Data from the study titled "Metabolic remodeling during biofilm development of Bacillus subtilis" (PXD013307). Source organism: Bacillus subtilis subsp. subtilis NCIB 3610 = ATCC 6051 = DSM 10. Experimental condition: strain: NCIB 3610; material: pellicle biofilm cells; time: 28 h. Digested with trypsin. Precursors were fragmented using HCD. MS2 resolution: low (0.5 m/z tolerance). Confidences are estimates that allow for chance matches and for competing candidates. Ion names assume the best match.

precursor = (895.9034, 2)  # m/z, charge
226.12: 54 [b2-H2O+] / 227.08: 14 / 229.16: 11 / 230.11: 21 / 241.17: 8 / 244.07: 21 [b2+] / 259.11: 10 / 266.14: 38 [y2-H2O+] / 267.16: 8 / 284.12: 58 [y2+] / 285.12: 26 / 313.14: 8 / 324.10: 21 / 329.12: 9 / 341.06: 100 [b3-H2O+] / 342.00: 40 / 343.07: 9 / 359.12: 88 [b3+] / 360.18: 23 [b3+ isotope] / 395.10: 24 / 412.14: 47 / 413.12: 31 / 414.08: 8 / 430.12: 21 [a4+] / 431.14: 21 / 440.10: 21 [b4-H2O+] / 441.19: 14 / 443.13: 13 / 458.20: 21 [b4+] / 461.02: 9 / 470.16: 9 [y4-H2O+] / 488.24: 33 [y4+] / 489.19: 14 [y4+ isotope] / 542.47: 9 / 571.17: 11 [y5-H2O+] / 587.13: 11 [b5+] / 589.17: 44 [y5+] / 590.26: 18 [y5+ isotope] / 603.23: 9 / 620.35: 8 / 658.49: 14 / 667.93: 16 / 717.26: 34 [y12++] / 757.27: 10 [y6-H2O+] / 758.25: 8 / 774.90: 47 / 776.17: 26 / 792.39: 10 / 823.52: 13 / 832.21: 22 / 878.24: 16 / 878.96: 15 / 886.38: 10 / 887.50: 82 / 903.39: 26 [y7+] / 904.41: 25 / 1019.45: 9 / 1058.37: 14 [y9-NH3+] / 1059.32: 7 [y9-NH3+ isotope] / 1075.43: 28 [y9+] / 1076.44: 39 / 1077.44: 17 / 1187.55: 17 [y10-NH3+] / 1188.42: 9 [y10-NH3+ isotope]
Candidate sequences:
  ENDVEEGDKWTGFHK, probability 0.99
PTMs: none
Molecular formula: C78H111N21O28
Error: +0.8 ppm
Bonds covered: 9 of 14
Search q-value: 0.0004
Source protein: Iron uptake system component EfeM (efeM, P39596)
Taxon: Bacillus subtilis